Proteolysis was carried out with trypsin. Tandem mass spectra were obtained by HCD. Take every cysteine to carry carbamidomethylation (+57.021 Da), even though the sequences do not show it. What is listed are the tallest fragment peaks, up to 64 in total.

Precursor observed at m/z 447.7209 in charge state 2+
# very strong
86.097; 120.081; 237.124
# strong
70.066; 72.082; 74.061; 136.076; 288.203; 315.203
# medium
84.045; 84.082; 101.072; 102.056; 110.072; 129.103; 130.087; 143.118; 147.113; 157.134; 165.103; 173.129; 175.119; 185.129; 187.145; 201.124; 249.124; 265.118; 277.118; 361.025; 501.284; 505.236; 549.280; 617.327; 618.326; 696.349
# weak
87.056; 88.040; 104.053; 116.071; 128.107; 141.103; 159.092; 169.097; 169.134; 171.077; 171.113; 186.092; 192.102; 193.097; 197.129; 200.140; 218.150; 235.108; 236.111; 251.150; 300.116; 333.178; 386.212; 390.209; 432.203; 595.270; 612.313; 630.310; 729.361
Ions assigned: 147.113 -> y1 +K | 218.150 -> y2 +A | 315.203 -> y3 +P | 501.284 -> y4 +W | 265.118 -> b2 +TY | 129.103 -> y1-H2O | 130.087 -> y1-NH3 | 200.140 -> y2-H2O | 201.124 -> y2-NH3 | 612.313 -> y5-H2O | 74.061 -> a1 | 237.124 -> a2 | 70.066 -> imm(P) | 84.045 -> imm(E-H2O) | 84.082 -> imm(K-NH3) | 102.056 -> imm(E) | 136.076 -> imm(Y) | 159.092 -> imm(W)
Top candidate: TYEWPAK
Reliability: fairly high, 90%
Not ruled out: FEIDASGR [very low, 10%]
Calculated mass: 893.4283 Da; Backbone bonds with an ion: 5 of 6; Order not shown by the fragments: T1-Y2